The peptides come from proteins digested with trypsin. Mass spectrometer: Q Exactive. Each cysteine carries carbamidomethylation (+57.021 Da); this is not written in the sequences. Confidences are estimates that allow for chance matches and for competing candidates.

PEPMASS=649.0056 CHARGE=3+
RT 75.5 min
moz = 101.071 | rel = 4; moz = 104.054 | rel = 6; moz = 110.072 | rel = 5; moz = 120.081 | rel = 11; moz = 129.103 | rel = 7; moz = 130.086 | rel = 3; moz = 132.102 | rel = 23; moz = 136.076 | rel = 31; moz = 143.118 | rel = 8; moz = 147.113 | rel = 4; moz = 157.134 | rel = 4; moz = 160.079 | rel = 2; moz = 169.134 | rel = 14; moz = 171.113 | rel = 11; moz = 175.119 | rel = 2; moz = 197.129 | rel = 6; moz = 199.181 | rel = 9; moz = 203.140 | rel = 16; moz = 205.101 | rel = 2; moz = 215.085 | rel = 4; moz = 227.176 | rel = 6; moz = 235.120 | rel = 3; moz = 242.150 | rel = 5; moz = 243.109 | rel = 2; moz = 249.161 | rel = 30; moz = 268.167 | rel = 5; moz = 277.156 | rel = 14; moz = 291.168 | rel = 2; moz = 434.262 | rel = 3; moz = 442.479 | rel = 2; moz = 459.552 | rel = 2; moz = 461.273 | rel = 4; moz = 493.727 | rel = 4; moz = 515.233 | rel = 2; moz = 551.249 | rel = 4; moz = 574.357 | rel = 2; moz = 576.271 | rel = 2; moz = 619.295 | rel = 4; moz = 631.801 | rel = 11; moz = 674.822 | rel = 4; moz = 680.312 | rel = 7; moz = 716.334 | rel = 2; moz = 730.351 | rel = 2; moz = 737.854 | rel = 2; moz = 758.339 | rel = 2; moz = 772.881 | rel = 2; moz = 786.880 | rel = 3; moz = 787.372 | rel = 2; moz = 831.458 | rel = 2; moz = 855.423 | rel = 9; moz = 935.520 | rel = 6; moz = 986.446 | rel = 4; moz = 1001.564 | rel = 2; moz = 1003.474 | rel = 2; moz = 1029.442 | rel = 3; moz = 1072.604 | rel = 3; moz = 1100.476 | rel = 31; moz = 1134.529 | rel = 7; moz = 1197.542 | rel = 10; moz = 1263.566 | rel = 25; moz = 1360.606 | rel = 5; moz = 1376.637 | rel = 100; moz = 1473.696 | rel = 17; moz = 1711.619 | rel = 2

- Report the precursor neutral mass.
  1943.995 Da. Working: subtract the proton mass 1.00728 from the m/z, then multiply by 3.

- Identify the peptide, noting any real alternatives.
  1) IYAGSEHPHAAQNPVAVAL	99%

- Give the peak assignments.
  y1 132.102
y2 203.140
b2 277.156
b7 758.339
b11 1134.529
b12²⁺ 631.801
b13 1376.637
b14 1473.696
b15²⁺ 786.880
b13-NH3²⁺ 680.312
a2 249.161
a7 730.351
int VA-CO 143.118
int PV-CO 169.134
int VA 171.113
int PV 197.129
int HP 235.120
int AVA 242.150
int QN 243.109
int PVA 268.167
int PHAAQN 619.295
immonium Q 101.071
immonium H 110.072
immonium Y 136.076

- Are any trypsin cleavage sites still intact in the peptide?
  No.